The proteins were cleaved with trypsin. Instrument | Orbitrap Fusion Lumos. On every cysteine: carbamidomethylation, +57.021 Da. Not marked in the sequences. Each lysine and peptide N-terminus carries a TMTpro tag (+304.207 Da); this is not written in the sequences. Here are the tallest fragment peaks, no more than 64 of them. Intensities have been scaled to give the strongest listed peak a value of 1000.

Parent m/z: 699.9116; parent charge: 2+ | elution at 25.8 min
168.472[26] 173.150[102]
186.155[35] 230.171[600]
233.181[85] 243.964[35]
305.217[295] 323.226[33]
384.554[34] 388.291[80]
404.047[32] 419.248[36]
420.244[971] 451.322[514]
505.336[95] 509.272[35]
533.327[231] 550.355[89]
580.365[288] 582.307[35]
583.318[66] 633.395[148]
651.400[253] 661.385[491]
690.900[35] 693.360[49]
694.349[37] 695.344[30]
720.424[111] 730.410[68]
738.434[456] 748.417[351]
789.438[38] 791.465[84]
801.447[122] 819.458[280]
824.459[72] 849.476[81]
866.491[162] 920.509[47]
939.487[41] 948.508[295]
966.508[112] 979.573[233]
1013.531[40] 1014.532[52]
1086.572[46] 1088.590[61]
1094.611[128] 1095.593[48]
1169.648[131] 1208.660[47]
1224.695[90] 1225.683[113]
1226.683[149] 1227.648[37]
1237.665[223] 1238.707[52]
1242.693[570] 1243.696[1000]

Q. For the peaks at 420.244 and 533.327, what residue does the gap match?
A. The interval measures 113.083 and matches leucine or isoleucine (L/I), residue mass 113.084.

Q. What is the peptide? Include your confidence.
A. DLQSAEK
Confidence: near certain, 99%

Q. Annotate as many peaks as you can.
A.
| m/z | ion |
|---|---|
| 305.22 | tag ion |
| 420.24 | b1+ |
| 451.32 | y1+ |
| 505.34 | a2+ |
| 533.33 | b2+ |
| 580.37 | y2+ |
| 633.40 | a3+ |
| 651.40 | y3+ |
| 661.39 | b3+ |
| 690.90 | p-H2O++ |
| 720.42 | y4-H2O+ |
| 730.41 | b4-H2O+ |
| 738.43 | y4+ |
| 748.42 | b4+ |
| 791.47 | a5+ |
| 801.45 | b5-H2O+ |
| 819.46 | b5+ |
| 849.48 | y5-NH3+ |
| 866.49 | y5+ |
| 920.51 | a6+ |
| 948.51 | b6+ |
| 979.57 | y6+ |